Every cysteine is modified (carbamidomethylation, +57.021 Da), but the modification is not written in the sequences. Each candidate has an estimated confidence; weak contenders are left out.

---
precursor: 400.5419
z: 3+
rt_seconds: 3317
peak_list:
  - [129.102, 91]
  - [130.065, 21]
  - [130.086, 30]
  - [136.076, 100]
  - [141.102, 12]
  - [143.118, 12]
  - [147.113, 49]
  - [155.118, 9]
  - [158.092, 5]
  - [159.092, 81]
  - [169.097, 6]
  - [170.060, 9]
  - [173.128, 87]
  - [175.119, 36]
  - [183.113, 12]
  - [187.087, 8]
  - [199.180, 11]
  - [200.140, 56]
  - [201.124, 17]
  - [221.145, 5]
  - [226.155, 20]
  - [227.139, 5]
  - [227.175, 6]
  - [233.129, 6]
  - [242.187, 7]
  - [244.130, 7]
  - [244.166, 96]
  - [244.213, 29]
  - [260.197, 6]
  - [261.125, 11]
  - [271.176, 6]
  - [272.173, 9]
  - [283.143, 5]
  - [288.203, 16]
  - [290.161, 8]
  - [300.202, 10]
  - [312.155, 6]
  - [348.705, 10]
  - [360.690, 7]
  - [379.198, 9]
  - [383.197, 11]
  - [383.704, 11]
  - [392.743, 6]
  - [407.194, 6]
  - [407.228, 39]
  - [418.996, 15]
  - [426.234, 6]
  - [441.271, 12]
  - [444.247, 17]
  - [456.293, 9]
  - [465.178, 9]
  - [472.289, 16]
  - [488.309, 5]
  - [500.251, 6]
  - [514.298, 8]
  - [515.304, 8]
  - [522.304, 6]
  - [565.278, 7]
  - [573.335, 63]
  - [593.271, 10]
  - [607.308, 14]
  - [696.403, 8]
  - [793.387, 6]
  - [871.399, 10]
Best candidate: SLKDYWYPK [99%]
Modified residues: none; Error: +1.3 ppm; Bond coverage: 7 of 8; Observed mass: 1198.604 Da
Assigned peaks: [(136.076, "imm. Y"), (244.166, "y2"), (129.102, "y1-H2O"), (173.128, "a2"), (159.092, "imm. W"), (147.113, "y1"), (407.228, "y3"), (130.086, "y1-NH3"), (226.155, "y2-H2O"), (444.247, "b4"), (201.124, "b2"), (607.308, "b5"), (183.113, "b2-H2O"), (261.125, "YP internal"), (871.399, "y6"), (593.271, "KDYW internal"), (465.178, "DYW internal"), (244.130, "KD internal"), (242.187, "LK internal"), (426.234, "b4-H2O"), (500.251, "y7++"), (407.194, "KDY internal"), (233.129, "YP-CO internal"), (793.387, "b6"), (227.139, "y2-NH3")]

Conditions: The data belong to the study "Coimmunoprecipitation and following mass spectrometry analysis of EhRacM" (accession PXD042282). The sample was obtained from Entamoeba histolytica HM-1:IMSS. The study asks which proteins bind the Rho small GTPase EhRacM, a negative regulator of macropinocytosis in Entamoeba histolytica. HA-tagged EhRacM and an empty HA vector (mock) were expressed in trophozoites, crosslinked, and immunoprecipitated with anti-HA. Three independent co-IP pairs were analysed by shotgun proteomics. Conditions of this sample: strain: HM-1:IMSS; material: trophozoites; genotype: HA-EhRacM overexpression; treatment: DSP crosslinking; medium: BIS medium; extract: anti-HA co-immunoprecipitation eluate. Cleaved with trypsin. Acquisition was done on Orbitrap Fusion Lumos.